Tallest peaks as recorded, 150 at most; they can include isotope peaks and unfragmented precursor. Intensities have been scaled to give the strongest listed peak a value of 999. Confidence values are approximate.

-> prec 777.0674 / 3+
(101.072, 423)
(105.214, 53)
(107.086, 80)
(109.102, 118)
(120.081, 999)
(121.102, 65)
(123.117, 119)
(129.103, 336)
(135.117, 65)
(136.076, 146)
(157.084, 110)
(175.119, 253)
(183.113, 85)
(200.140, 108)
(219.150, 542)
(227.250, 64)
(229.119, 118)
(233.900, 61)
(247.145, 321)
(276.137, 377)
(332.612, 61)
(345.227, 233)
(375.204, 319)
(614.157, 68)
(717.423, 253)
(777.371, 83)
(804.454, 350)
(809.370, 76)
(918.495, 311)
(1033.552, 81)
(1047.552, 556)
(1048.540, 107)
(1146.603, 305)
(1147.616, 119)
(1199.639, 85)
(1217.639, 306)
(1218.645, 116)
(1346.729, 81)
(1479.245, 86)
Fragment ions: 175.119 y1 +R, 345.227 y3 +GI, 717.423 y7, 804.454 y8 +S, 918.495 y9 +N, 1047.552 y10 +E, 1146.603 y11 +V, 1217.639 y12 +A, 247.145 b2 +VF, 375.204 b3 +Q, 1199.639 y12-H2O, 1048.540 b9-CH4SO, 1218.645 b11-CH4SO, 219.150 a2, 200.140 int(KA), 229.119 int(VE), 276.137 int(FQ), 101.072 imm. Q, 120.081 imm. F, 136.076 imm. Y
Peptide: VFQVEYAM(ox)KAVENSSTAIGIR (99%)
Molecular formula: C102H165N27O33S | Precursor error: +0.9 ppm

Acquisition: Sample species: Homo sapiens. Conditions of this sample: material: peripheral blood mononuclear cells; treatment: untreated control; extract: cytoplasmic proteins; method: LC-MS/MS, Q Exactive. The peptides come from proteins digested with trypsin. These are HCD spectra.